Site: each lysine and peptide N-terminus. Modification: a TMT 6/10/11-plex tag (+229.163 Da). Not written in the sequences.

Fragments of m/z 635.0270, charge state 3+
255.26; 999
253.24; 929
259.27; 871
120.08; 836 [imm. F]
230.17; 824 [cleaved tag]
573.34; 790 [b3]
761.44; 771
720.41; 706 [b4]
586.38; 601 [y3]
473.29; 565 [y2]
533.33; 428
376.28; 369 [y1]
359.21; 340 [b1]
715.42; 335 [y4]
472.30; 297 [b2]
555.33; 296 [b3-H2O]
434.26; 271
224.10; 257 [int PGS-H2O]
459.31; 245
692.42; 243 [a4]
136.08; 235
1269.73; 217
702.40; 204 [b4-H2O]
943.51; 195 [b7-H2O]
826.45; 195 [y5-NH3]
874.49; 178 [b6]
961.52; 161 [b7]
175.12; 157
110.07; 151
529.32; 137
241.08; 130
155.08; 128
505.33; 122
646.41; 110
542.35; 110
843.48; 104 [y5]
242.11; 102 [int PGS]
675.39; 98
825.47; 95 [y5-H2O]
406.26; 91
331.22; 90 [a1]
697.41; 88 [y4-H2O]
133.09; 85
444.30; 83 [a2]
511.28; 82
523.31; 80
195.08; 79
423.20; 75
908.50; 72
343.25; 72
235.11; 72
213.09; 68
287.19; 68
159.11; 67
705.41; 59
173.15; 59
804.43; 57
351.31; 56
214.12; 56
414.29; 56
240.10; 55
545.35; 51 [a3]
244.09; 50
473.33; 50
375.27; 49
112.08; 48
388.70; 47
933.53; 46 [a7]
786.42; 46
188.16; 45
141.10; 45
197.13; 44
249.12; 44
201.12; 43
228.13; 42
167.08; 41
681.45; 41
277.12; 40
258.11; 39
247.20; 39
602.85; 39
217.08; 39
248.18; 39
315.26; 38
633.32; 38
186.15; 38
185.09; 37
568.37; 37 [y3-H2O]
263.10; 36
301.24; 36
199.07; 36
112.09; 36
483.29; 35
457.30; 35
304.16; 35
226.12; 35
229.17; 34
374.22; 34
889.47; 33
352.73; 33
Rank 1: ELTFPGSVQEID[-18.0106]K [90%]
Modified residues: dehydration on D12
Error: +4.6 ppm
Intensity explained: 48%
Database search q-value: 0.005
From protein: Cupin type-1 domain-containing protein (KIW84_056028, A0A9D4X1R0)
Observed mass: 1902.059 Da

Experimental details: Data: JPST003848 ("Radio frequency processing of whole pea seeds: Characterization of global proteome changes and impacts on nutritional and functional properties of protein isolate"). The sample comes from Lathyrus oleraceus subsp. oleraceus. Protein isolate from pea seeds, TMT labelling, fractionation into 8 fractions per plex, LC-MS/MS on Q Exactive. The sample: material: seed protein isolate. Enzyme: trypsin. Spectra were acquired on Q Exactive.